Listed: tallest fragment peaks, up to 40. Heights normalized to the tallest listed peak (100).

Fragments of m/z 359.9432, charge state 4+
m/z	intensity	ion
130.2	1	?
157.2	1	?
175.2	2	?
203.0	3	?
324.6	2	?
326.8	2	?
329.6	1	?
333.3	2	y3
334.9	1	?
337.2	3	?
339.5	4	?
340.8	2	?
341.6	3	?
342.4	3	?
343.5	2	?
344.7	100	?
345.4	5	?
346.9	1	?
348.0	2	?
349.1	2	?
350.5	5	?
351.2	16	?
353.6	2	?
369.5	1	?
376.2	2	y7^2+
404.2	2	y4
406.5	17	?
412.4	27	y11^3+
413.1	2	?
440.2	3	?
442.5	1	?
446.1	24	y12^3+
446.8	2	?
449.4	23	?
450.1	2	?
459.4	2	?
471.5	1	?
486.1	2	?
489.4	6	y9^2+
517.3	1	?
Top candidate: TTEKPEPLHAASR
Posterior probability: 0.99
Alternatives: none
Modified residues: none | Elemental formula: C61H101N19O21 | Monoisotopic mass: 1435.7419 Da | Precursor mass error: +1.2 ppm | Matched intensity: 22% | Neutral mass: 1435.744 Da

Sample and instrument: The material is from Magallana gigas. Recorded for this sample: material: gill mitochondria; extract: phosphoprotein-enriched mitochondrial proteins. The peptides result from digestion with trypsin. Fragment tolerance: 0.5 m/z.